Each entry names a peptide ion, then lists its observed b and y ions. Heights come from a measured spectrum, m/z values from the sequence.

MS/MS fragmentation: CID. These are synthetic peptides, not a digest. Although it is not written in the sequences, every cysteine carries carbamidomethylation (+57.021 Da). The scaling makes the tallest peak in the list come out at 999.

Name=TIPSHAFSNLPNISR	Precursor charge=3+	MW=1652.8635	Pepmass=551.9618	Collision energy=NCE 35
175.1190 | 2 = y1
188.1212 | 6 = y3²⁺
215.1390 | 67 = b2
245.1426 | 4 = y4²⁺
262.1510 | 5 = y2
293.6690 | 42 = y5²⁺
304.1635 | 4 = b6²⁺
312.1918 | 1 = b3
350.2110 | 6 = y6²⁺
375.2350 | 5 = y3
377.6978 | 4 = b7²⁺
399.2238 | 3 = b4
407.2325 | 5 = y7²⁺
421.2138 | 6 = b8²⁺
478.2352 | 16 = b9²⁺
489.2780 | 10 = y4
524.2827 | 22 = y9²⁺
534.7773 | 160 = b10²⁺
536.2827 | 16 = b5
583.3036 | 5 = b11²⁺
586.3307 | 139 = y5
628.3307 | 3 = y11²⁺
640.3251 | 2 = b12²⁺
671.8467 | 4 = y12²⁺
696.8671 | 13 = b13²⁺
699.4148 | 7 = y6
720.3731 | 999 = y13²⁺
740.3832 | 4 = b14²⁺
754.3882 | 8 = b7
813.4577 | 3 = y7
841.4203 | 3 = b8
900.4897 | 4 = y8
955.4632 | 6 = b9
1047.5582 | 1 = y9
1068.5472 | 13 = b10

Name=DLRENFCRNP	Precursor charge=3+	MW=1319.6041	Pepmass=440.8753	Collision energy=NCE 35
193.1133 | 1 = b3²⁺
229.1183 | 57 = b2
230.1135 | 13 = y2
257.6346 | 4 = b4²⁺
314.6561 | 51 = b5²⁺
385.2194 | 40 = b3
386.2146 | 208 = y3
468.2056 | 90 = b7²⁺
468.7032 | 90 = y7²⁺
514.2620 | 32 = b4
546.2453 | 999 = y4
546.2562 | 999 = b8²⁺
546.7538 | 999 = y8²⁺
603.2776 | 484 = b9²⁺
603.2958 | 484 = y9²⁺
628.3049 | 173 = b5
693.3137 | 50 = y5
775.3734 | 52 = b6
807.3566 | 3 = y6
935.4040 | 1 = b7
936.3992 | 1 = y7
1091.5051 | 1 = b8

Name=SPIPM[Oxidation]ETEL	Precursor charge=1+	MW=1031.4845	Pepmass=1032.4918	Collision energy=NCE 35
298.1761 | 1 = b3
362.1922 | 3 = y3
395.2289 | 1 = b4
491.2348 | 6 = y4
542.2643 | 18 = b5
638.2701 | 3 = y5
671.3069 | 262 = b6
735.3229 | 999 = y6
772.3546 | 38 = b7
848.4070 | 98 = y7
901.3972 | 141 = b8
945.4598 | 4 = y8

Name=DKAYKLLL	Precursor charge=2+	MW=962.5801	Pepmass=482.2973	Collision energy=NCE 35
244.1292 | 188 = b2
245.1860 | 84 = y2
303.6659 | 5 = b5²⁺
315.1663 | 134 = b3
358.2700 | 22 = y3
360.2080 | 30 = b6²⁺
360.7364 | 30 = y6²⁺
416.7500 | 437 = b7²⁺
424.7838 | 689 = y7²⁺
478.2296 | 7 = b4
486.3650 | 14 = y4
606.3246 | 93 = b5
649.4283 | 453 = y5
719.4086 | 178 = b6
720.4655 | 999 = y6
832.4927 | 179 = b7